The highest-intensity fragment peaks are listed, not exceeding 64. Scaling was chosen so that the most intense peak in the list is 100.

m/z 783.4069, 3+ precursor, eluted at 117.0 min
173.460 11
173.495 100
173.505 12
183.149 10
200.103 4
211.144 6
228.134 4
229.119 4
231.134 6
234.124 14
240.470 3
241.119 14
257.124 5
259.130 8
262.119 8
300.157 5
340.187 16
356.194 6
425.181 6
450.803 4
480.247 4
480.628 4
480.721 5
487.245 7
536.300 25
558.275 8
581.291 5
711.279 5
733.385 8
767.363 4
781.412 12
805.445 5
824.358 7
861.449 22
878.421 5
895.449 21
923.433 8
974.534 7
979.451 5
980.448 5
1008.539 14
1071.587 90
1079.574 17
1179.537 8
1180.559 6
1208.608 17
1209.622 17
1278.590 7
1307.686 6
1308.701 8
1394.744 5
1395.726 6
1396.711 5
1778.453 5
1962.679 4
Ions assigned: 228.134 [internal VGA], 234.124 [a2], 257.124 [internal GAQ], 262.119 [b2], 356.194 [internal VGAQ], 425.181 [b3], 536.300 [y11++], 733.385 [y7], 861.449 [y9], 974.534 [y10], 1071.587 [y11]
Matches:
1. NFYGGNGIVGAQVPLGAGIALAC[Carboxymethyl]K (confidence 0.90)
Modifications: carboxymethylation on C23 | Calculated monoisotopic mass: 2347.1995 Da | Error: -0.2 ppm | Bonds covered: 6 of 23 | Observed mass: 2347.199 Da | Order taken from the database: N1-F2, G4-V13, G16-A17, G18-K24

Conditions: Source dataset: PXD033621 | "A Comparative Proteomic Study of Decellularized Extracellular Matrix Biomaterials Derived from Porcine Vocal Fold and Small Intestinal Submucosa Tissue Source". Organism: Sus scrofa. Sample details: material: vocal fold; treatment: decellularized. Digestion enzyme: trypsin. Note that the instrument was Orbitrap Fusion.